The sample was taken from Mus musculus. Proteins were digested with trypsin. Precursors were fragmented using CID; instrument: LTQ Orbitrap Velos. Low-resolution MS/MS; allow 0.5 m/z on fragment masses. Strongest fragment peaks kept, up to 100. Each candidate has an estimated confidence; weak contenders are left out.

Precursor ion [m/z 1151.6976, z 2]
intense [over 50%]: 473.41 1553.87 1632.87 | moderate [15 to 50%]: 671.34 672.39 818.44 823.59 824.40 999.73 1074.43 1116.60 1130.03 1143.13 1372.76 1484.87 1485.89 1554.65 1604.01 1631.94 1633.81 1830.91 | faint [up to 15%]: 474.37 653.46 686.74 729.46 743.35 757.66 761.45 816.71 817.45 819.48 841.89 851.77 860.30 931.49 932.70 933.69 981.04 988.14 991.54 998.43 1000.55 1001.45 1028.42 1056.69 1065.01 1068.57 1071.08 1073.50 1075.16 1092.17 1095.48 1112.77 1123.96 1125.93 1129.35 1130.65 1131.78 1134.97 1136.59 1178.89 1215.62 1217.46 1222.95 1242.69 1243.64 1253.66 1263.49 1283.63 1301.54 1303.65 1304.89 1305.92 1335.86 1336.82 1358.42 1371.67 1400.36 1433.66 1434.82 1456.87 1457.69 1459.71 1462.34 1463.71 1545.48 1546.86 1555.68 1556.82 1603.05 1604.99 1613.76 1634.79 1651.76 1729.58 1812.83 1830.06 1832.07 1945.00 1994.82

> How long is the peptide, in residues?
It has 14 residues.

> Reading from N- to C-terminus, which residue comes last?
That is lysine (K).

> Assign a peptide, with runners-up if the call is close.
[TMT6plex]-IGK[TMT6plex]LEGWELFPTPK[TMT6plex] (99%)

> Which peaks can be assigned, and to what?
473.41 [y2]; 671.34 [y4]; 818.44 [y5]; 931.49 [y6]; 1303.65 [y9]; 981.04 [y13++]; 757.66 [b3]; 999.73 [b5]; 1056.69 [b6]; 1242.69 [b7]; 1371.67 [b8]; 1484.87 [b9]; 1631.94 [b10]; 816.71 [b10++]; 1830.06 [b12]; 653.46 [y4-H2O]; 729.46 [a3]; 1456.87 [a9]; 1604.01 [a10]; 474.37 [y2 M+1]; 819.48 [y5 M+1]; 1000.55 [b5 M+1]